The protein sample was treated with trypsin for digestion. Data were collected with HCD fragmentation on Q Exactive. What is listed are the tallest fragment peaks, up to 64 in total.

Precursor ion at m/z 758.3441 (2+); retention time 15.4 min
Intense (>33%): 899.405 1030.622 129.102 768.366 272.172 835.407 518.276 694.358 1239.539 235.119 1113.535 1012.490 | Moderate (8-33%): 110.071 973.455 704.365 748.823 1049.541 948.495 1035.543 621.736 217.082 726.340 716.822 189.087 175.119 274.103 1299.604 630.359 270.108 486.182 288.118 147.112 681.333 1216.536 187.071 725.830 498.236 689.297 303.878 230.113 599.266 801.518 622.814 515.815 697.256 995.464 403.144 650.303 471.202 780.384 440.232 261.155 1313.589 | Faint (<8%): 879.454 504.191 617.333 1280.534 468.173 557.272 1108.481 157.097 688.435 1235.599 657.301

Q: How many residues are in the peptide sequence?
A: It contains 14 residues.

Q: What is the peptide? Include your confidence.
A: SEGETIMSSSM(ox)GKR (confidence 99%)

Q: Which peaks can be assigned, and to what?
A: 175.119 [y1+]; 189.087 [a2+]; 217.082 [b2+]; 270.108 [internal-GET-H2O]; 274.103 [b3+]; 288.118 [internal-GET]; 403.144 [b4+]; 486.182 [b5-H2O+]; 498.236 [y9-NH3++]; 504.191 [b5+]; 557.272 [y10++]; 599.266 [b6-H2O+]; 617.333 [y6-CH4SO+]; 650.303 [y12++]; 681.333 [y6+]; 704.365 [y7-CH4SO+]; 726.340 [precursor-CH4SO++]; 768.366 [y7+]; 835.407 [y8-CH4SO+]; 899.405 [y8+]; 948.495 [y9-CH4SO+]; 995.464 [y9-NH3+]; 1012.490 [y9+]; 1049.541 [y10-CH4SO+]; 1113.535 [y10+]; 1235.599 [y12-CH4SO+]; 1299.604 [y12+]

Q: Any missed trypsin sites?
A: Yes: after K13 (1 in all).

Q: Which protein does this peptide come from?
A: Coatomer subunit delta (ARCN1, P48444), residues 244 to 257.